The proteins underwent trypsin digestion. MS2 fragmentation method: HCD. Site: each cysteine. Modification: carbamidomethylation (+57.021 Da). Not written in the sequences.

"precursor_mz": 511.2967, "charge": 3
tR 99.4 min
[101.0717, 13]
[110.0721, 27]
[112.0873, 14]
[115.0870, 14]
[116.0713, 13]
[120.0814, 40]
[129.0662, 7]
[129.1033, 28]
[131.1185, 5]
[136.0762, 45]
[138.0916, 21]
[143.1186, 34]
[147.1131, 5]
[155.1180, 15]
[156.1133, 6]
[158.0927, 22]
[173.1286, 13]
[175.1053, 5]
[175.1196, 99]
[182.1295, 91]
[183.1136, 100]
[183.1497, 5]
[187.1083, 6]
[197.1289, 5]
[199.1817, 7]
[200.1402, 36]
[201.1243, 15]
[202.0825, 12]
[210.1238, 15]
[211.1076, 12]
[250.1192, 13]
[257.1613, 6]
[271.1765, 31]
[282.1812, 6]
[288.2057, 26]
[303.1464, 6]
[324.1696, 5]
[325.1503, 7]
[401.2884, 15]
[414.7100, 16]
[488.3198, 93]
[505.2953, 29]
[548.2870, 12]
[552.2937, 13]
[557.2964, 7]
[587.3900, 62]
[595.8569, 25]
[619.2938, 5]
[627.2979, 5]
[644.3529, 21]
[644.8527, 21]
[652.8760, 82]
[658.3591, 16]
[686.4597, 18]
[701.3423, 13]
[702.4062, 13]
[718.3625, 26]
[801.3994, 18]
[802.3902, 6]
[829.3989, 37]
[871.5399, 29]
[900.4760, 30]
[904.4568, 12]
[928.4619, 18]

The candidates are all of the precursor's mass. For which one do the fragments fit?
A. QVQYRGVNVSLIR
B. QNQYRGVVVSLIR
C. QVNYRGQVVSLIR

The answer is C.

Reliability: very high, 99%
Fragment assignments:
| m/z | ion |
|---|---|
| 101.07 | a1 |
| 112.09 | R-NH3 immonium |
| 136.08 | Y immonium |
| 158.09 | y1-NH3 |
| 173.13 | int SL-CO |
| 175.12 | y1 |
| 183.11 | int SL-H2O |
| 187.11 | int VS |
| 200.14 | a2 |
| 201.12 | int SL |
| 210.12 | b2-H2O |
| 211.11 | b2-NH3 |
| 271.18 | y2-NH3 |
| 288.21 | y2 |
| 324.17 | b3-H2O |
| 325.15 | b3-NH3 |
| 401.29 | y3 |
| 414.71 | b7-H2O^2 |
| 488.32 | y4 |
| 505.30 | p-H2O^3 |
| 557.30 | b10-H2O^2 |
| 587.39 | y5 |
| 595.86 | y10^2 |
| 652.88 | y11^2 |
| 686.46 | y6 |
| 701.34 | b6-NH3 |
| 702.41 | y12^2 |
| 718.36 | b6 |
| 829.40 | b7-NH3 |
| 871.54 | y8 |
| 928.46 | b8-NH3 |